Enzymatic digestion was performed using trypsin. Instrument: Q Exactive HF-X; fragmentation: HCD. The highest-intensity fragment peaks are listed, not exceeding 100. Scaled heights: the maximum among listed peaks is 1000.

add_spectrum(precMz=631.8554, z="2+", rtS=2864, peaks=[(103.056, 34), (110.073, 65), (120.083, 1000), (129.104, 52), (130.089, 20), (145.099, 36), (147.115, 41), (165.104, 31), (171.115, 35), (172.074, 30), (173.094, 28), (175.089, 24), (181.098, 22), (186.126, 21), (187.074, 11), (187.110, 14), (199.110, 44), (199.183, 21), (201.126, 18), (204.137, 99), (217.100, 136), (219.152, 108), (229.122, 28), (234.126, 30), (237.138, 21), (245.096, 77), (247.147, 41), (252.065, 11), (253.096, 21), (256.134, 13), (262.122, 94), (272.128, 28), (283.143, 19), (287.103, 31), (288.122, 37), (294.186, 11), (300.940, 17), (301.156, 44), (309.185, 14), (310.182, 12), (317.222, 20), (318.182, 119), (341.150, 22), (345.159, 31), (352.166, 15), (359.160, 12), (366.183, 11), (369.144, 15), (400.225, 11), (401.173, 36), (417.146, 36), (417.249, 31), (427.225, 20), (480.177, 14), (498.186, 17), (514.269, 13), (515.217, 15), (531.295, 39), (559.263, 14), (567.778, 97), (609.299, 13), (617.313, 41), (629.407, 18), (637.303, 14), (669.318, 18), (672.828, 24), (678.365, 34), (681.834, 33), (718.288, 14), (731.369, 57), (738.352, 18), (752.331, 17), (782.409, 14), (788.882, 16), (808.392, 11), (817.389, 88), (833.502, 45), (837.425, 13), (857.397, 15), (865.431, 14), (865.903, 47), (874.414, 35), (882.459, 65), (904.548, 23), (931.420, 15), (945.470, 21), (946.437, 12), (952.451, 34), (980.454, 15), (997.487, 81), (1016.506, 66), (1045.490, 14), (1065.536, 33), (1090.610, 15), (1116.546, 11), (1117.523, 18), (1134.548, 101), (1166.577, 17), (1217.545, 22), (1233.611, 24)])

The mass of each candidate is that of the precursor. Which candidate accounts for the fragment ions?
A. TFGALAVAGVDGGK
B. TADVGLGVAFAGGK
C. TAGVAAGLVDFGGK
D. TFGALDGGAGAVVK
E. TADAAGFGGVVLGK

Answer: E (TADAAGFGGVVLGK). Matches among the b and y ions: 2 for A, 5 for B, 5 for C, 1 for D and 10 for E.

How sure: 90%
Marked peaks:
* 120.083 = imm F
* 129.104 = y(1)-H2O
* 130.089 = y(1)-NH3
* 145.099 = a(2)
* 147.115 = y(1)
* 173.094 = b(2)
* 186.126 = y(2)-H2O
* 187.110 = y(2)-NH3
* 204.137 = y(2)
* 262.122 = internal-GFG
* 288.122 = b(3)
* 317.222 = y(3)
* 341.150 = b(4)-H2O
* 359.160 = b(4)
* 417.249 = y(9)++
* 629.407 = y(7)
* 833.502 = y(9)
* 1090.610 = y(12)
Further peaks fit a co-eluting peptide: FVAYLTEEYK [z=2] - b(2) 247.147, y(2) 310.182, y(5) 669.318, y(7) 945.470, y(8) 1016.506, b(9) 1116.546